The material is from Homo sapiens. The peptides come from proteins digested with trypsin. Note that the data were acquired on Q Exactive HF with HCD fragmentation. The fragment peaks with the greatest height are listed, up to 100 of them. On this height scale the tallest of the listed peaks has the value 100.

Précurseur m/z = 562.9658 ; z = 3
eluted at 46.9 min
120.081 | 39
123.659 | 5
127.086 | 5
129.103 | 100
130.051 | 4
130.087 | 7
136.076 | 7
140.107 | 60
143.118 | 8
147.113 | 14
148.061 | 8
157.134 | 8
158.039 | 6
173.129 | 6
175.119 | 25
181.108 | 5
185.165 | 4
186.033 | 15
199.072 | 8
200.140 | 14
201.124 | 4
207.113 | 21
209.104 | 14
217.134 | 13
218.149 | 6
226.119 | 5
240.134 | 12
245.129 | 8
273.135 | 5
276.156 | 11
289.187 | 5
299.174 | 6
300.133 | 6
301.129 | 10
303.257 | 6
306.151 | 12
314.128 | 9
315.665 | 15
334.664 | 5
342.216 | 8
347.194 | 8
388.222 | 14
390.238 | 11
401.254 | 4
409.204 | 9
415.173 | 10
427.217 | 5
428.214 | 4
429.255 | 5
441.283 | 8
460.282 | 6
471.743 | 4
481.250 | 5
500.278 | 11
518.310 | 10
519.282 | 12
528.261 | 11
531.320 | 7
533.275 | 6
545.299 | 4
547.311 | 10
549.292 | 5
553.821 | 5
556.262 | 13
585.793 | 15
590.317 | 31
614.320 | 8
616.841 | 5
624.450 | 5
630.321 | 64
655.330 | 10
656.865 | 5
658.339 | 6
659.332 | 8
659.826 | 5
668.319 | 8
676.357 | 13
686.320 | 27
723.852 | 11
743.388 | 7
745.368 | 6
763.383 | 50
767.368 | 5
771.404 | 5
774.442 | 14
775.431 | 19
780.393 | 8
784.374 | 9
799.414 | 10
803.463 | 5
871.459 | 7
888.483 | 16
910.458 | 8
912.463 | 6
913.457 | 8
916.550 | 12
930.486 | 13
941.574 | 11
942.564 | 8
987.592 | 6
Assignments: 147.113: y1+ +K, 218.149: y2+ +A, 289.187: y3+ +A, 390.238: y4+ +T, 519.282: y5+ +E, 590.317: y6+ +A, 774.442: y7+ +K[+56.0262], 888.483: y8+ +N, 301.129: b2+ +HY, 415.173: b4+ +GG, 528.261: b5+ +L, 686.320: b7+ +TG, 799.414: b8+ +L, 913.457: b9+ +N, 549.292: b10++ +K[+56.0262], 129.103: y1-H2O+, 130.087: y1-NH3+, 200.140: y2-H2O+, 201.124: y2-NH3+, 871.459: y8-NH3+, 656.865: y13-NH3++, 306.151: b6-H2O++, 668.319: b7-H2O+, 334.664: b7-H2O++, 273.135: a2+, 136.076: immonium Y
ID: HYGGLTGLNK[+56.0262]AETAAK (0.90)
Mods: propionylation on K10; Elemental formula: C74H119N21O24; Calculated monoisotopic mass: 1685.8737 Da; Error: +1.1 ppm; Cleavages seen: 12 of 15; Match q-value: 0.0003; Measured neutral mass: 1685.876 Da